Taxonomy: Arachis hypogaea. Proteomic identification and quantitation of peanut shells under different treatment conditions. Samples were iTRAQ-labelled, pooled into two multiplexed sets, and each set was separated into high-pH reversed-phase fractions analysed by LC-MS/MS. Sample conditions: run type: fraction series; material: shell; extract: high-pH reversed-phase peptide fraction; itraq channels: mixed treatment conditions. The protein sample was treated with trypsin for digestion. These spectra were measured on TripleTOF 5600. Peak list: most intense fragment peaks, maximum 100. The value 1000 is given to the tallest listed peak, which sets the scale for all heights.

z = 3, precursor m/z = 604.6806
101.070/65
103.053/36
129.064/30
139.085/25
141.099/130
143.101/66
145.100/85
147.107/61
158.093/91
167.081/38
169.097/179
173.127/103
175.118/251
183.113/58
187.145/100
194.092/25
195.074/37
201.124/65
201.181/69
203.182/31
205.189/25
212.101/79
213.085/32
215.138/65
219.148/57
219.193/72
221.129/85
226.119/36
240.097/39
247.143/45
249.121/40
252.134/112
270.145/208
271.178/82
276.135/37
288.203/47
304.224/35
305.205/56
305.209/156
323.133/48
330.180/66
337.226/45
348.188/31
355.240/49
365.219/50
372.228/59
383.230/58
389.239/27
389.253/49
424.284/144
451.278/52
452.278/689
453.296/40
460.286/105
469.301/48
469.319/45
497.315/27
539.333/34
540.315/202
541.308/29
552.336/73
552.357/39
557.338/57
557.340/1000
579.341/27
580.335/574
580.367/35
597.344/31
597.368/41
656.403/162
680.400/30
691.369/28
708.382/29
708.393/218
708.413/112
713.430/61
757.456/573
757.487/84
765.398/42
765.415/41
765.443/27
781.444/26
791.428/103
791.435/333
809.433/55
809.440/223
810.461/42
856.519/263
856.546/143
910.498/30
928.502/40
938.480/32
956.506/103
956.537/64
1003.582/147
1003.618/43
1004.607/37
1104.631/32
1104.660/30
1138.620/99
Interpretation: (itraq8)-FQQTFVTVPATLR (99%)
Calculated mass: 1811.0248 Da | Error: -2.7 ppm | Explained intensity: 68% | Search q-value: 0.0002 | Observed mass: 1811.020 Da
Interpreted peaks: [(557.340, "y5"), (452.278, "b1"), (580.335, "b2"), (757.456, "y7"), (791.435, "b4-H2O"), (856.519, "y8"), (175.118, "y1"), (809.440, "b4"), (708.393, "b3"), (270.145, "internal PAT"), (540.315, "y5-NH3"), (169.097, "internal PA"), (656.403, "y6"), (305.209, "intact tag"), (1003.582, "y9"), (424.284, "a1"), (252.134, "internal PAT-H2O"), (460.286, "y4"), (956.506, "b5"), (187.145, "internal TL-CO"), (1138.620, "b7-H2O"), (158.093, "y1-NH3"), (271.178, "y2-NH3"), (552.336, "a2"), (330.180, "internal TFV-H2O"), (101.070, "imm. Q"), (215.138, "internal TL"), (372.228, "y3-NH3"), (219.148, "internal FV-CO"), (389.253, "y3"), (288.203, "y2"), (247.143, "internal FV"), (249.121, "internal TF"), (539.333, "y5-H2O"), (1104.631, "y10"), (348.188, "internal TFV"), (680.400, "a3"), (691.369, "b3-NH3"), (781.444, "a4")]